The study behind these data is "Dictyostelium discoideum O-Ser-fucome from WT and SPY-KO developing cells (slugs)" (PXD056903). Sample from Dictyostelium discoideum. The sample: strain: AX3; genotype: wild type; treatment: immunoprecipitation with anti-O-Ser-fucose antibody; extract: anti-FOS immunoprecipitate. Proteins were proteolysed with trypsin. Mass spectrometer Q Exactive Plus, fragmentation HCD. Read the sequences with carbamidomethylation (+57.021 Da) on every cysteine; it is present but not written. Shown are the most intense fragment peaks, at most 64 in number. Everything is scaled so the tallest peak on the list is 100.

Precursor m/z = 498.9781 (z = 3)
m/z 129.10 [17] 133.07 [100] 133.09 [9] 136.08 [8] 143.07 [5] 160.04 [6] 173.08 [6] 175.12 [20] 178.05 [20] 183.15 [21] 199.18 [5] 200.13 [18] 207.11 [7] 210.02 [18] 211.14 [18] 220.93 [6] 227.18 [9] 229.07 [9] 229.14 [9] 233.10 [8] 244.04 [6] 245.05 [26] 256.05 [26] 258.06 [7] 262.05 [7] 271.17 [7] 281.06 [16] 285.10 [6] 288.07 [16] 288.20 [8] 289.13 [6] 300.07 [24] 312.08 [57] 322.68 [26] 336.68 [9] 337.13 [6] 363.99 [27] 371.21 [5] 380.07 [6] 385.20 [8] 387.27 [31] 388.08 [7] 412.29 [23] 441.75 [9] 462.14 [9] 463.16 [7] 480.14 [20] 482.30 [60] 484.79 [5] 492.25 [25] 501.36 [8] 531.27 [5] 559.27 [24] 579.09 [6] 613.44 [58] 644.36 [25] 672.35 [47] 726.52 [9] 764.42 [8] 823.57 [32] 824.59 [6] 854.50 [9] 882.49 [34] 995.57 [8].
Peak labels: y1 (175.12) | y2-NH3 (271.17) | y2 (288.20) | b5 2+ (336.68) | b6 2+ (385.20) | y3 (387.27) | y7 2+ (412.29) | b7 2+ (441.75) | a4 (531.27) | b4 (559.27) | y5 (613.44) | a5 (644.36) | b5 (672.35) | y6 (726.52) | y7 (823.57) | b7 (882.49) | b8 (995.57)
Peptide call: LRECLPLILVLR, probability 99%
Theoretical neutral mass: 1493.9116 Da
Matched intensity: 33%
Bond coverage: 8 of 11
Source protein: Small ribosomal subunit protein eS4 (rps4, P51405)
Protein's organism: Dictyostelium discoideum
Measured neutral mass: 1493.912 Da
Residues the ladder does not order: L1-C4